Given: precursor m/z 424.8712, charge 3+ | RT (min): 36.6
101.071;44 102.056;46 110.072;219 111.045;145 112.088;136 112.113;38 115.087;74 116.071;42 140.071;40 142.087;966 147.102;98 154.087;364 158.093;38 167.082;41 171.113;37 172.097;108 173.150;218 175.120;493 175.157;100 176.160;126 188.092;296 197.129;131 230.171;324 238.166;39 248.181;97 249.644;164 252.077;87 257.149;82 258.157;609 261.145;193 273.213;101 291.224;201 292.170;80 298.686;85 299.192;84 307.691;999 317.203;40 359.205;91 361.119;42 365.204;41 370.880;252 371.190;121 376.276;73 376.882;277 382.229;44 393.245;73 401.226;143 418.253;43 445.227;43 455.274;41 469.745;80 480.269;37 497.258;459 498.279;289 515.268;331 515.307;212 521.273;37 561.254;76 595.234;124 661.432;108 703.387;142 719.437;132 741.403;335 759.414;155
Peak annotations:
* 112.088 = imm(R-NH3)
* 158.093 = y1-NH3+
* 175.120 = y1+
* 230.171 = whole tag
* 249.644 = y4-NH3++
* 258.157 = y4++
* 298.686 = y5-H2O++
* 307.691 = y5++
* 365.204 = y6++
* 401.226 = y3-NH3+
* 418.253 = y3+
* 498.279 = y4-NH3+
* 515.307 = y4+
* 561.254 = b3-H3PO4+
* 595.234 = b3-CH4SO+
Best candidate: (+229.16)-S(+79.97)M(+15.99)DVPSRR
Confidence in the match: 99%
Alternatives: n/a
Modifications: a TMT 6/10/11-plex tag on the N-terminus, phosphorylation on S1 and oxidation on M2; Theoretical neutral mass: 1271.5896 Da; Share of listed intensity explained: 35%; Bonds covered: 5 of 7; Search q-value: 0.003; Measured neutral mass: 1271.592 Da

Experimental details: The sample is from Mus musculus. The sample: method: TMT labelled, phosphopeptide enrichment, LC-MS/MS. Protein digestion was performed with trypsin. Fragmentation technique: HCD.